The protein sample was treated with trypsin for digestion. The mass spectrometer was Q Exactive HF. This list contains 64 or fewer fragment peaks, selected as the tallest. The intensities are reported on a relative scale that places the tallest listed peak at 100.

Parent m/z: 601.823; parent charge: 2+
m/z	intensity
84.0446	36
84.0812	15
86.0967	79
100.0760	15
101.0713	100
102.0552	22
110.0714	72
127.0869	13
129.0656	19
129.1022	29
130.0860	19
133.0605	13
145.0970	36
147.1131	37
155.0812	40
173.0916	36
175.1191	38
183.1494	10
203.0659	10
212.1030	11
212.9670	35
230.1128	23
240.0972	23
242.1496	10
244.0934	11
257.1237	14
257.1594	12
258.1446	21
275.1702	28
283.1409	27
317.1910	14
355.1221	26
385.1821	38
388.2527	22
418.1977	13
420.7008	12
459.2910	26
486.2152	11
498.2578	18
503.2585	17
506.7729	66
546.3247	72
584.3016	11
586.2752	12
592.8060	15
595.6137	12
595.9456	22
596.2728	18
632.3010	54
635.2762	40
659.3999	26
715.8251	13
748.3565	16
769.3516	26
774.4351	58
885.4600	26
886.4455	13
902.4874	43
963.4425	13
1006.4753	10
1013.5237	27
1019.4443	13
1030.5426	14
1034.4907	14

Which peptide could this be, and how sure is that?
ATQQDLSALQK
P(correct): 0.99
Other possibilities: none

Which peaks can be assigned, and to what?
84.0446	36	Imm-Q-NH3
84.0812	15	Imm-K-NH3
86.0967	79	Imm-L/I
100.0760	15	unknown
101.0713	100	Imm-Q
102.0552	22	unknown
110.0714	72	unknown
127.0869	13	unknown
129.0656	19	unknown
129.1022	29	y1-H2O
130.0860	19	y1-NH3
133.0605	13	unknown
145.0970	36	a2
147.1131	37	y1
155.0812	40	b2-H2O
173.0916	36	b2
175.1191	38	unknown
183.1494	10	unknown
203.0659	10	unknown
212.1030	11	int(TQ-H2O)
212.9670	35	unknown
230.1128	23	int(TQ)
240.0972	23	unknown
242.1496	10	int(LQ)
244.0934	11	int(QD)
257.1237	14	int(QQ)
257.1594	12	y2-H2O
258.1446	21	y2-NH3
275.1702	28	y2
283.1409	27	b3-H2O
317.1910	14	unknown
355.1221	26	unknown
385.1821	38	unknown
388.2527	22	y3
418.1977	13	unknown
420.7008	12	unknown
459.2910	26	y4
486.2152	11	unknown
498.2578	18	unknown
503.2585	17	unknown
506.7729	66	y9-H2O++
546.3247	72	y5
584.3016	11	unknown
586.2752	12	unknown
592.8060	15	precursor-H2O++
595.6137	12	unknown
595.9456	22	unknown
596.2728	18	unknown
632.3010	54	unknown
635.2762	40	unknown
659.3999	26	y6
715.8251	13	unknown
748.3565	16	unknown
769.3516	26	unknown
774.4351	58	y7
885.4600	26	y8-NH3
886.4455	13	unknown
902.4874	43	y8
963.4425	13	unknown
1006.4753	10	unknown
1013.5237	27	y9-NH3
1019.4443	13	unknown
1030.5426	14	y9
1034.4907	14	unknown

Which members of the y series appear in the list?
y1, y2, y3, y4, y5, y6, y7, y8 and y9.

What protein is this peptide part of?
Microtubule actin crosslinking factor 1 (MACF1, A0AAA9T0L5), residues 3649 to 3659.